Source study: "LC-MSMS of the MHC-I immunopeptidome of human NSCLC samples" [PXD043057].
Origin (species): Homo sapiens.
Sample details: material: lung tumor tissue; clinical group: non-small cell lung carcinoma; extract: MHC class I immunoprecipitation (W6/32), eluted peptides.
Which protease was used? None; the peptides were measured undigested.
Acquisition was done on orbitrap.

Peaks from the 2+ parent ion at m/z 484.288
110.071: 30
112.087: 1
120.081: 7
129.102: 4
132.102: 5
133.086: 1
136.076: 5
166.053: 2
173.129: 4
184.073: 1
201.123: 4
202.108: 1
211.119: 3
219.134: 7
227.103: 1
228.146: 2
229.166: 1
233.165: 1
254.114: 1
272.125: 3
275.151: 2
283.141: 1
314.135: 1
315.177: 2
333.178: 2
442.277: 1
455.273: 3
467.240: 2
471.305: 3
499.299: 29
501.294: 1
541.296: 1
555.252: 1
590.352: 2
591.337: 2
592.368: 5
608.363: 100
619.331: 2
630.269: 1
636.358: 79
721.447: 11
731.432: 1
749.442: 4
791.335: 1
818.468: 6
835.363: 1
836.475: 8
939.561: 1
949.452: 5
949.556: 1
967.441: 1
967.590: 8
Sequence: ARLTGHLSL
Conf.: 0.99
Mods: none
Formula: C42H74N14O12
Matched intensity: 79%
Cleavages seen: 6 of 8
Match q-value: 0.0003
Protein's organism: Homo sapiens
Neutral mass: 966.561 Da
Order not fixed by the main ion series: A1-R2, L3-T4
Peak identities: 608.363 -> a(6), 636.358 -> b(6), 110.071 -> imm. H, 499.299 -> b(5), 721.447 -> a(7), 836.475 -> b(8), 219.134 -> y(2), 818.468 -> b(8)-H2O, 132.102 -> y(1), 201.123 -> y(2)-H2O, 749.442 -> b(7), 211.119 -> b(2)-NH3, 471.305 -> a(5), 228.146 -> b(2), 619.331 -> b(6)-NH3, 112.087 -> imm. R-NH3, 731.432 -> b(7)-H2O, 442.277 -> b(4)